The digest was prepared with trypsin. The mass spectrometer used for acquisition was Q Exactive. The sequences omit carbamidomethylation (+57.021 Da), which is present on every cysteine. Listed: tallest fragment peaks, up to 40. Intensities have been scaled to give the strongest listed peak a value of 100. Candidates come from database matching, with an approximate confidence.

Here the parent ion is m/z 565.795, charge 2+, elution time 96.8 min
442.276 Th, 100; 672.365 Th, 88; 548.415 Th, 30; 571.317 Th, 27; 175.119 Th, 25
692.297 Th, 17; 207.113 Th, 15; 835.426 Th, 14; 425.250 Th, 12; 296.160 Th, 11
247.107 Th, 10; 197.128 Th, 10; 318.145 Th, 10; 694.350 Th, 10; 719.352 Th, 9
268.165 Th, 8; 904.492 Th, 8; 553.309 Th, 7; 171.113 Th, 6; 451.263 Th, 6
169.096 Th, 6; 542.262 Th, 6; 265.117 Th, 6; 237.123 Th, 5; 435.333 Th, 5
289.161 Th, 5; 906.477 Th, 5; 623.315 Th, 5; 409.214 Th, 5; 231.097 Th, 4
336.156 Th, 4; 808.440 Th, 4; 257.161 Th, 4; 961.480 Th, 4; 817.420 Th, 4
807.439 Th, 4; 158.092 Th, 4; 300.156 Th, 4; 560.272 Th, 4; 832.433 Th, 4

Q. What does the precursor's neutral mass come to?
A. Taking the proton mass 1.00728 off the m/z and then multiplying by 2 gives 1129.575 Da.

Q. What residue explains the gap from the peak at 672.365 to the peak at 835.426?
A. A gap of 163.061 fits tyrosine (Y), residue mass 163.063.

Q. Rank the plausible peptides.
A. [Gln->pyro-Glu]-QIAYTEPAVR
Confidence in the match: almost certain

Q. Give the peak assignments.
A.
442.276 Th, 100 [y4]; 672.365 Th, 88 [y6]; 548.415 Th, 30 [unknown]; 571.317 Th, 27 [y5]; 175.119 Th, 25 [y1]
692.297 Th, 17 [unknown]; 207.113 Th, 15 [b2-H2O]; 835.426 Th, 14 [y7]; 425.250 Th, 12 [y4-NH3]; 296.160 Th, 11 [b3]
247.107 Th, 10 [int YT-H2O]; 197.128 Th, 10 [a2]; 318.145 Th, 10 [int AYT-H2O]; 694.350 Th, 10 [unknown]; 719.352 Th, 9 [unknown]
268.165 Th, 8 [a3]; 904.492 Th, 8 [unknown]; 553.309 Th, 7 [y5-H2O]; 171.113 Th, 6 [unknown]; 451.263 Th, 6 [unknown]
169.096 Th, 6 [int PA]; 542.262 Th, 6 [b5-H2O]; 265.117 Th, 6 [int YT]; 237.123 Th, 5 [int YT-CO]; 435.333 Th, 5 [unknown]
289.161 Th, 5 [unknown]; 906.477 Th, 5 [y8]; 623.315 Th, 5 [unknown]; 409.214 Th, 5 [y7-H2O^2]; 231.097 Th, 4 [int TE]
336.156 Th, 4 [int AYT]; 808.440 Th, 4 [unknown]; 257.161 Th, 4 [y2-NH3]; 961.480 Th, 4 [unknown]; 817.420 Th, 4 [y7-H2O]
807.439 Th, 4 [unknown]; 158.092 Th, 4 [y1-NH3]; 300.156 Th, 4 [unknown]; 560.272 Th, 4 [b5]; 832.433 Th, 4 [unknown]
Another precursor seems to contribute: VAELGVDCLR (2+, m/z 566.29): b2 (171.113), b3 (300.156), y6 (719.352), y7 (832.433), y8 (961.480)